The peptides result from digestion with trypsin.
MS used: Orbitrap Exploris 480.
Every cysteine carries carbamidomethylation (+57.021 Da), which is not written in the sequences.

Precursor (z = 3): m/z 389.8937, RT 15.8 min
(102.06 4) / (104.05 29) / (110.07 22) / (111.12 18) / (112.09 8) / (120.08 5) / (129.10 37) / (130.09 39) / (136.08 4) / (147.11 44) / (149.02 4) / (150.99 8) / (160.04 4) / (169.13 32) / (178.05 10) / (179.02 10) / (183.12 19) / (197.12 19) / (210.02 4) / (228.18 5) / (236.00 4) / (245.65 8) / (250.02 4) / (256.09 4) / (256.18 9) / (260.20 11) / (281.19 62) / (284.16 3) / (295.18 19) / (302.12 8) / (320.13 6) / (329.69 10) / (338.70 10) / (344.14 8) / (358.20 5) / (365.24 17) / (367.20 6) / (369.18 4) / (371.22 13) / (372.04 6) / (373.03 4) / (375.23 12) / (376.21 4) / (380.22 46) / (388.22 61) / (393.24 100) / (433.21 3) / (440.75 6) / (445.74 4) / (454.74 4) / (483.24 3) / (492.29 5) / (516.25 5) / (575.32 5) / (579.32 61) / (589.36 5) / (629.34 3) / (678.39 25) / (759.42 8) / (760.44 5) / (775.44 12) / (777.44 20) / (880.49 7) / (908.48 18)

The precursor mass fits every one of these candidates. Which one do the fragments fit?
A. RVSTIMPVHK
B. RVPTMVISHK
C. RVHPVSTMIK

Best fit: C

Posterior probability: 99%
Labelled peaks: b3 at 393.24, y5 at 579.32, y7 2+ at 388.22, b7-H2O 2+ at 380.22, y1 at 147.11, y1-NH3 at 130.09, y1-H2O at 129.10, Imm-M at 104.05, y6 at 678.39, Imm-H at 110.07, b7 at 777.44, b3 2+ at 197.12, b5 2+ at 295.18, b8 at 908.48, a3 at 365.24, b3-H2O at 375.23, y7 at 775.44, y2 at 260.20, b6-H2O 2+ at 329.69, b6 2+ at 338.70, b2 at 256.18, b4 2+ at 245.65, b7-H2O at 759.42, internal STM-H2O at 302.12, Imm-R-NH3 at 112.09, a8 at 880.49, internal STM at 320.13, b2-NH3 2+ at 120.08, a2 at 228.18, y4 at 492.29, internal PVSTM at 516.25, b5 at 589.36, b3-NH3 at 376.21, b8-H2O 2+ at 445.74, b8 2+ at 454.74, internal PVS at 284.16, internal STMI at 433.21